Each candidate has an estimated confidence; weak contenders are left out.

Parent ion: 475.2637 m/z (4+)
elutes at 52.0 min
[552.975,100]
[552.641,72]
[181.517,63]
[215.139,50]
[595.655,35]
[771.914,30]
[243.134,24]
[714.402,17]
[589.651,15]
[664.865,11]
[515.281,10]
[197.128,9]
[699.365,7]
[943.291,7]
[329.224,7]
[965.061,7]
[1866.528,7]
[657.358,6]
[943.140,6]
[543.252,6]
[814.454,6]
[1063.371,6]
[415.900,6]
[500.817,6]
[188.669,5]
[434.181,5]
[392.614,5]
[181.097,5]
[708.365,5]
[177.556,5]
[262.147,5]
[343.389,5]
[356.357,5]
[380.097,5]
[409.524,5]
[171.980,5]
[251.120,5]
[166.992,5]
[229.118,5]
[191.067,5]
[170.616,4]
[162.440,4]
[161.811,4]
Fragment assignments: [(329.22, "y(5)++"), (664.87, "y(11)++"), (714.40, "y(12)++"), (771.91, "y(13)++"), (552.64, "y(14)+++"), (595.66, "y(15)+++"), (243.13, "b(2)"), (215.14, "a(2)"), (229.12, "internal LD"), (552.98, "y(14)+++ isotope")]
Proposed sequence: LELDVGRAEEEIRQLK, probability 90%
Formula: C81H140N24O28
Monoisotopic mass: 1897.0269 Da
Precursor mass error: -0.6 ppm
Intensity explained: 58%
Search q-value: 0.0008
Protein match: Fibronectin type-III domain-containing protein (CHLRE_08g383101v5, A0A2K3DI75)
Residues: 99-114
Protein's organism: Chlamydomonas reinhardtii
Observed mass: 1897.026 Da
Order not shown by the fragments: G6-E11, I12-K16

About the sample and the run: Sample origin: Chlamydomonas reinhardtii. Recorded for this sample: strain: CC-4422 (dhc1b-3, mt+); genotype: dhc1b-3 temperature-sensitive dynein-2 heavy chain mutant; material: cilia; treatment: 34 °C for 10 hours, in situ DSSO cross-linking; medium: Tris-acetate-phosphate (TAP); extract: DSSO cross-linked peptides, size exclusion chromatography fraction; fraction: SEC C4. Protease: trypsin. MS instrument: Orbitrap Eclipse.